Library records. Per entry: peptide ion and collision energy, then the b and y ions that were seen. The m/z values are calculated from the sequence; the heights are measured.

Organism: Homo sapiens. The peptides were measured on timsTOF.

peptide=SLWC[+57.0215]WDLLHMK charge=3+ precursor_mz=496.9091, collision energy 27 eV
321.194=100 y5++
415.212=93 y3+
551.762=94 y8++
641.380=33 y5+
644.802=42 y9++
756.407=81 y6+
942.487=55 y7+
1102.517=28 y8+

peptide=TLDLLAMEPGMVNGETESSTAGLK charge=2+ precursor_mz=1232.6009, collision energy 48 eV
317.218=25 y3+
388.255=61 y4+
443.250=39 b4+
556.334=55 b5+
627.371=50 b6+
663.367=54 y7+
758.412=38 b7+
792.410=38 y8+
887.454=100 b8+
893.457=30 y9+
1022.500=26 y10+
1079.521=58 y11+
1193.564=28 y12+
1271.637=56 b12+
1292.633=18 y13+
1577.748=27 y16+

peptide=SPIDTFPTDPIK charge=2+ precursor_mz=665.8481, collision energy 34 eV
298.176=74 b3+
357.250=44 y3+
413.203=90 b4+
472.277=25 y4+
514.251=68 b5+
573.324=28 y5+
661.319=29 b6+
670.377=100 y6+
758.372=17 b7+
817.445=81 y7+
859.420=19 b8+
918.493=32 y8+
974.447=32 b9+
1033.520=74 y9+
1146.604=35 y10+
1184.583=22 b11+
1243.657=19 y11+

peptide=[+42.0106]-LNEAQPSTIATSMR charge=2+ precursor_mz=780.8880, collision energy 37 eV
270.145=37 b2+
306.159=45 y2+
393.191=24 y3+
399.187=100 b3+
470.225=37 b4+
494.239=21 y4+
565.276=37 y5+
598.283=65 b5+
678.360=37 y6+
779.408=26 y7+
782.368=72 b7+
866.440=59 y8+
883.416=16 b8+
963.493=99 y9+
1091.551=22 y10+
1162.589=26 y11+
1291.631=31 y12+

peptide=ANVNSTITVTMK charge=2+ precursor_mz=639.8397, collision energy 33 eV
278.153=40 y2+
285.156=29 b3+
379.201=100 y3+
399.199=73 b4+
486.231=32 b5+
579.317=52 y5+
587.278=87 b6+
692.401=24 y6+
793.449=89 y7+
801.410=26 b8+
880.481=99 y8+
900.479=37 b9+
994.524=61 y9+
1093.592=28 y10+
1207.635=43 y11+

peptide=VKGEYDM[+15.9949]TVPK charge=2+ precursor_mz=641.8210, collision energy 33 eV
244.166=72 y2+
577.298=70 b5+
692.325=57 b6+
706.344=88 y6+
839.360=61 b7+
869.407=86 y7+
940.408=100 b8+
998.450=88 y8+
1039.476=38 b9+
1055.471=75 y9+

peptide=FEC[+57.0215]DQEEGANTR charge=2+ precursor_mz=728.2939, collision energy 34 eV
276.167=79 y2+
277.118=72 b2+
390.210=76 y3+
437.149=28 b3+
461.247=27 y4+
518.268=39 y5+
552.176=100 b4+
647.311=38 y6+
680.234=86 b5+
776.353=87 y7+
809.277=80 b6+
904.412=62 y8+
938.320=43 b7+
995.341=41 b8+
1019.439=66 y9+
1066.378=38 b9+
1179.469=92 y10+
1308.512=48 y11+

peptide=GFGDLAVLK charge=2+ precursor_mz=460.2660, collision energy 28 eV
205.097=5 b2+
260.197=10 y2+
262.119=6 b3+
359.265=15 y3+
377.146=7 b4+
430.302=23 y4+
490.230=12 b5+
543.386=28 y5+
561.267=7 b6+
658.413=10 y6+
660.335=6 b7+
715.435=100 y7+
862.503=4 y8+

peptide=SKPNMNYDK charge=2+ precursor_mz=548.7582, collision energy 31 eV
216.134=27 b2+
425.203=33 y3+
539.246=22 y4+
670.286=33 y5+
784.329=34 y6+
835.377=32 b7+
881.382=100 y7+
950.404=20 b8+